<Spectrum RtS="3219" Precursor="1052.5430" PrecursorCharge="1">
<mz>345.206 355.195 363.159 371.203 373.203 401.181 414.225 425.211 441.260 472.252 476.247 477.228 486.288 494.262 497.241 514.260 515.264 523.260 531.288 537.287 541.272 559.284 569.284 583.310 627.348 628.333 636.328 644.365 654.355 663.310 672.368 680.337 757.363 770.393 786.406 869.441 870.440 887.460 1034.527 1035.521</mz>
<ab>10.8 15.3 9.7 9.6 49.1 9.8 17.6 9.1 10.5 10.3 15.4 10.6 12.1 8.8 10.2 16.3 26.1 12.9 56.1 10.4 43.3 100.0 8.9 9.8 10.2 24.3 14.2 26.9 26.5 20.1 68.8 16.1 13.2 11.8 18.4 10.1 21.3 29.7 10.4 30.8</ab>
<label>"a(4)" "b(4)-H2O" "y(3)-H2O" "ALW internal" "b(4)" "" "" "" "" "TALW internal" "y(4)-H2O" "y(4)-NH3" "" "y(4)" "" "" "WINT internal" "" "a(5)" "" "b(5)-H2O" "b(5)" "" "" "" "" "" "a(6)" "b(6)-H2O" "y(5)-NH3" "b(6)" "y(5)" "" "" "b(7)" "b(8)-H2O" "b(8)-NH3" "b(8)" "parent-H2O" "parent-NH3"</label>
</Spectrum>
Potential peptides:
1. STALWINTF - 99%
Modifications: none; Calculated monoisotopic mass: 1051.5338 Da; Error: +1.8 ppm; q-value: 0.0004; Protein: Organic solute transporter subunit alpha (SLC51A, Q86UW1); Measured neutral mass: 1051.536 Da; Order not fixed by the main ion series: S1-L4

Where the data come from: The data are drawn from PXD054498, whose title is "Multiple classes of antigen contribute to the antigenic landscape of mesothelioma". The sample was obtained from Homo sapiens. The sample: material: pleural effusion cells; clinical group: epithelioid malignant pleural mesothelioma; extract: HLA class I peptides (W6/32 immunoprecipitation). The analysis was done without digesting the sample with a protease. Acquired on Bruker Daltonics timsTOF series.